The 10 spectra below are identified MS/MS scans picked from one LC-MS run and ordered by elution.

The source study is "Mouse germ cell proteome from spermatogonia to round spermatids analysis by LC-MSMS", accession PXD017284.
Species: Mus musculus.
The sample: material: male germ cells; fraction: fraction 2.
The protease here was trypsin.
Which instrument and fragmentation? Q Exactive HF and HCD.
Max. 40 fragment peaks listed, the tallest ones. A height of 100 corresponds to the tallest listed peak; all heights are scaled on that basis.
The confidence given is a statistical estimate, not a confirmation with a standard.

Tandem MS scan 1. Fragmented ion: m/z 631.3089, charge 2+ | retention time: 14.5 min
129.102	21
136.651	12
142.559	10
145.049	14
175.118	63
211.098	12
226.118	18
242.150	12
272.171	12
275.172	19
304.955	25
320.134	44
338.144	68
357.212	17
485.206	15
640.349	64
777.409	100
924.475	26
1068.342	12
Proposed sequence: EAHFHSLQHR (90%)
Mods: none | Formula: C55H80N20O15 | Calculated monoisotopic mass: 1260.6112 Da | Matched intensity: 67% | Measured neutral mass: 1260.603 Da
Peak identities: 175.118: y1, 242.150: internal LQ, 320.134: b3-H2O, 338.144: b3, 640.349: y5, 777.409: y6, 924.475: y7

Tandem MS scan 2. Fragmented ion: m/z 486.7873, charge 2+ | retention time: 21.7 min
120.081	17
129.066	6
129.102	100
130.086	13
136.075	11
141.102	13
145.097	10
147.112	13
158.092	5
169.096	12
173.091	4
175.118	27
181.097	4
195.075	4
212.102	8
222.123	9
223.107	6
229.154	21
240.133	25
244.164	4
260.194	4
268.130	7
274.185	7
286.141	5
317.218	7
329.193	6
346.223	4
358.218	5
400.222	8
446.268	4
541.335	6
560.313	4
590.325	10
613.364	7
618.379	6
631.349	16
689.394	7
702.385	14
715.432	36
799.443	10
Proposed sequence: EKPSTLGLK (99%)
Mods: none | Formula: C43H77N11O14 | Calculated monoisotopic mass: 971.5651 Da | Matched intensity: 45% | Measured neutral mass: 971.560 Da
Peak identities: 129.102: y1-H2O, 130.086: y1-NH3, 147.112: y1, 240.133: b2-H2O, 260.194: y2, 268.130: internal PST-H2O, 286.141: internal PST, 317.218: y3, 358.218: y7^2, 618.379: y6, 715.432: y7

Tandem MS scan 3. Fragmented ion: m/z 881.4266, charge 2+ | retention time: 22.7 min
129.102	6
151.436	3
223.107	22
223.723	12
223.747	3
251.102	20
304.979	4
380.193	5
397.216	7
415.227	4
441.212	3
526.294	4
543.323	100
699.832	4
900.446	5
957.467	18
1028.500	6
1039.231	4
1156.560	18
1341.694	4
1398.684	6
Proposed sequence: SYLGGGAGAAGGGGADPGNKK (90%)
Mods: none | Formula: C73H116N24O27 | Calculated monoisotopic mass: 1760.8442 Da | Matched intensity: 81% | Measured neutral mass: 1760.839 Da
Peak identities: 129.102: y1-H2O, 223.107: a2, 251.102: b2, 397.216: internal PGNK, 526.294: y5-NH3, 543.323: y5, 699.832: y18^2, 900.446: y10, 957.467: y11, 1028.500: y12, 1156.560: y14

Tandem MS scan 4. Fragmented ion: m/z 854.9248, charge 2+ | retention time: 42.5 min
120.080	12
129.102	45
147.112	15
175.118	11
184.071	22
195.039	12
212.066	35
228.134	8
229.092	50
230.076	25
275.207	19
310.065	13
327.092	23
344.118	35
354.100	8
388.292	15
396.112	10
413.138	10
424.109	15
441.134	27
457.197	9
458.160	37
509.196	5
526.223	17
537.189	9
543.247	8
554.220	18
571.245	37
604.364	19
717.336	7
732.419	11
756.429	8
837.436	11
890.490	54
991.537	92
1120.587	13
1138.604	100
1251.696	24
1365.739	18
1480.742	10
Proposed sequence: NNDNLFTGTQSELKK (99%)
Mods: none | Formula: C72H117N21O27 | Calculated monoisotopic mass: 1707.8428 Da | Matched intensity: 82% | Measured neutral mass: 1707.835 Da
Peak identities: 120.080: F immonium, 129.102: y1-H2O, 147.112: y1, 212.066: b2-NH3, 228.134: internal NL, 229.092: b2, 230.076: internal ND, 275.207: y2, 327.092: b3-NH3, 344.118: b3, 388.292: y3, 441.134: b4-NH3, 458.160: b4, 543.247: a5, 554.220: b5-NH3, 571.245: b5, 604.364: y5, 732.419: y6, 890.490: y8, 991.537: y9, 1120.587: y10-H2O, 1138.604: y10, 1251.696: y11, 1365.739: y12, 1480.742: y13

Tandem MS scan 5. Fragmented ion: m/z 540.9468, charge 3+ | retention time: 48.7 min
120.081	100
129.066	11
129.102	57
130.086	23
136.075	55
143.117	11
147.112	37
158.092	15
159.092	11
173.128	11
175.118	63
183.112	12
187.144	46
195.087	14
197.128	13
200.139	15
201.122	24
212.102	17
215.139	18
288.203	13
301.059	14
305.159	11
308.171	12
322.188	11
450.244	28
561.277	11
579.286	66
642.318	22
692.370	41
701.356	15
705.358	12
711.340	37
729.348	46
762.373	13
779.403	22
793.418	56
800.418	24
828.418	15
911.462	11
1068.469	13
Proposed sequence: LGRGEESVTLEQFR (99%)
Mods: none | Formula: C69H113N21O24 | Calculated monoisotopic mass: 1619.8267 Da | Matched intensity: 68% | Measured neutral mass: 1619.819 Da
Peak identities: 120.081: F immonium, 143.117: a2, 158.092: y1-NH3, 173.128: internal VT-CO, 175.118: y1, 183.112: internal VT-H2O, 187.144: internal TL-CO, 197.128: internal TL-H2O, 201.122: internal VT, 215.139: internal TL, 305.159: y2-NH3, 322.188: y2, 450.244: y3, 561.277: y4-H2O, 579.286: y4, 642.318: b6, 692.370: y5, 701.356: a7, 711.340: b7-H2O, 729.348: b7, 793.418: y6, 800.418: a8, 828.418: b8, 911.462: b9-H2O

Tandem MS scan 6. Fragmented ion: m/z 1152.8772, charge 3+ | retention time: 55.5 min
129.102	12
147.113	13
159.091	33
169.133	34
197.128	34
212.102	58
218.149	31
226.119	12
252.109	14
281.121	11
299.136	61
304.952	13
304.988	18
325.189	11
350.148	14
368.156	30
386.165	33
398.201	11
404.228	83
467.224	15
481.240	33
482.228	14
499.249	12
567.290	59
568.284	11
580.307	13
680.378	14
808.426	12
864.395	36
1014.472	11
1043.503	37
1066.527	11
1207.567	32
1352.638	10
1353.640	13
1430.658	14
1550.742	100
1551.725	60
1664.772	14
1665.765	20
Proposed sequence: VPNSSLSQTEPQVSNSHNPTSAEEQQLYWAK (90%)
Mods: none | Formula: C148H226N42O54 | Calculated monoisotopic mass: 3455.6230 Da | Matched intensity: 84% | Measured neutral mass: 3455.610 Da
Peak identities: 129.102: y1-H2O, 147.113: y1, 159.091: W immonium, 169.133: a2, 197.128: b2, 212.102: internal PN, 218.149: y2, 226.119: internal PQ, 252.109: internal HN, 281.121: internal PNS-H2O, 299.136: internal PNS, 350.148: internal YW, 368.156: internal EQQ-H2O, 386.165: internal EQQ, 398.201: b4, 404.228: y3, 467.224: b5-H2O, 499.249: internal EQQL, 567.290: y4, 580.307: b6-H2O, 680.378: y5, 808.426: y6, 1043.503: b10, 1207.567: y21^2, 1352.638: y11, 1353.640: y11+i, 1550.742: y13, 1551.725: b15-NH3, 1664.772: y14, 1665.765: y14+i

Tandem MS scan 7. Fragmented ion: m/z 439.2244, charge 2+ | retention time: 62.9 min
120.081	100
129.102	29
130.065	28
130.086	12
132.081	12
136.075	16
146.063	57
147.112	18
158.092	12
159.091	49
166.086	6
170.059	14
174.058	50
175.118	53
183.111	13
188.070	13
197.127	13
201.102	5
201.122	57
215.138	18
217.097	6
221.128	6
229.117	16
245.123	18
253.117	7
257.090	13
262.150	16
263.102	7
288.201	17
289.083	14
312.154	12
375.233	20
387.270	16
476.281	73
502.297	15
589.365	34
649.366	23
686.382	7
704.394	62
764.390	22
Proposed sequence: (+42.01)-MDLTLSR (99%)
Mods: acetylation on the N-terminus | Formula: C36H64N10O13S | Calculated monoisotopic mass: 876.4375 Da | Matched intensity: 54% | Measured neutral mass: 876.434 Da
Peak identities: 146.063: a1, 158.092: y1-NH3, 174.058: b1, 175.118: y1, 183.111: internal LS-H2O, 197.127: internal LT-H2O, 201.122: internal LS, 215.138: internal LT, 229.117: internal DL, 245.123: y2-NH3, 262.150: y2, 289.083: b2, 375.233: y3, 476.281: y4, 589.365: y5, 686.382: y6-H2O, 704.394: y6

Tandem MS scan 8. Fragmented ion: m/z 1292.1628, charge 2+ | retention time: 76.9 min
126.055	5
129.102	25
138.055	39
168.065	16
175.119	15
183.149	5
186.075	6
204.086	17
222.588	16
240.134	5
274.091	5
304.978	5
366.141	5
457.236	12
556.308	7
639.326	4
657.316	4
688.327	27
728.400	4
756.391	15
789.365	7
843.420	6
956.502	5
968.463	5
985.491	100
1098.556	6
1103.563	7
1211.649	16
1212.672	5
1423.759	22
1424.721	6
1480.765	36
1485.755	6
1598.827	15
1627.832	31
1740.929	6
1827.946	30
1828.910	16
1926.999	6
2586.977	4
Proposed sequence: AEKQEAVSLFGPDLIPVTPASEER (99%)
Mods: none | Formula: C114H183N29O39 | Calculated monoisotopic mass: 2582.3228 Da | Matched intensity: 65% | Measured neutral mass: 2582.311 Da
Peak identities: 175.119: y1, 457.236: b4, 657.316: b6, 688.327: y6, 756.391: b7, 789.365: y7, 843.420: b8, 956.502: b9, 968.463: y9-NH3, 985.491: y9, 1103.563: b10, 1211.649: y11, 1423.759: y13, 1480.765: y14, 1485.755: b14, 1598.827: b15, 1627.832: y15, 1740.929: y16, 1827.946: y17, 1926.999: y18

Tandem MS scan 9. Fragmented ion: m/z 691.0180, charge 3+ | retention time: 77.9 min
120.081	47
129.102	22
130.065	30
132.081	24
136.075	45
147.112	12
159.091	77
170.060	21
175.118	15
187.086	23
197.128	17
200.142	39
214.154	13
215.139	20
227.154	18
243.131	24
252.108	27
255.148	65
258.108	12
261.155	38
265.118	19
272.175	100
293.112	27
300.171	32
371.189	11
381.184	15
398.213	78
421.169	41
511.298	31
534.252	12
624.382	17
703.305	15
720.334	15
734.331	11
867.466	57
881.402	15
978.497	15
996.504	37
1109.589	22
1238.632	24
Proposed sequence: WLYEQIEIEGGEIIHNK (99%)
Mods: none | Formula: C95H143N23O29 | Calculated monoisotopic mass: 2070.0422 Da | Matched intensity: 71% | Measured neutral mass: 2070.032 Da
Peak identities: 129.102: y1-H2O, 136.075: Y immonium, 147.112: y1, 159.091: W immonium, 215.139: internal IE-CO, 243.131: internal IE, 252.108: internal HN, 258.108: internal EQ, 261.155: y2, 265.118: internal YE-CO, 272.175: a2, 293.112: internal YE, 300.171: b2, 371.189: internal EQI, 381.184: y3-NH3, 398.213: y3, 421.169: internal YEQ, 511.298: y4, 534.252: internal LYEQ, 624.382: y5, 703.305: b5-NH3, 720.334: b5, 867.466: y8, 978.497: y9-H2O, 996.504: y9, 1109.589: y10, 1238.632: y11

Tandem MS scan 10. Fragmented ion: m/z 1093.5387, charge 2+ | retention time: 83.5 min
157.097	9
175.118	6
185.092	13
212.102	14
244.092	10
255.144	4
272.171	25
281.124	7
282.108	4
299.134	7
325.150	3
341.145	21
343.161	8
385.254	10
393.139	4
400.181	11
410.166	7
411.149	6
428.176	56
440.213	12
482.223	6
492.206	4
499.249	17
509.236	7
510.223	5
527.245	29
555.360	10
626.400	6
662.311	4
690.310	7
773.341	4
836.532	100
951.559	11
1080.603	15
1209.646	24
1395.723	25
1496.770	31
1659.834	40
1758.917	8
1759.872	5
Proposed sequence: SPNEVYTWEEDPLAGIIPR (99%)
Mods: none | Formula: C99H148N24O32 | Calculated monoisotopic mass: 2185.0691 Da | Matched intensity: 97% | Measured neutral mass: 2185.063 Da
Peak identities: 157.097: a2, 175.118: y1, 185.092: b2, 212.102: internal PN, 244.092: internal NE, 255.144: y2-NH3, 272.171: y2, 281.124: b3-H2O, 282.108: b3-NH3, 299.134: b3, 325.150: internal NEV-H2O, 341.145: internal PNE, 343.161: internal NEV, 385.254: y3, 400.181: a4, 410.166: b4-H2O, 411.149: b4-NH3, 428.176: b4, 440.213: internal PNEV, 499.249: a5, 509.236: b5-H2O, 510.223: b5-NH3, 527.245: b5, 555.360: y5, 626.400: y6, 662.311: a6, 690.310: b6, 773.341: b7-H2O, 836.532: y8, 951.559: y9, 1080.603: y10, 1209.646: y11, 1395.723: y12, 1496.770: y13, 1659.834: y14, 1758.917: y15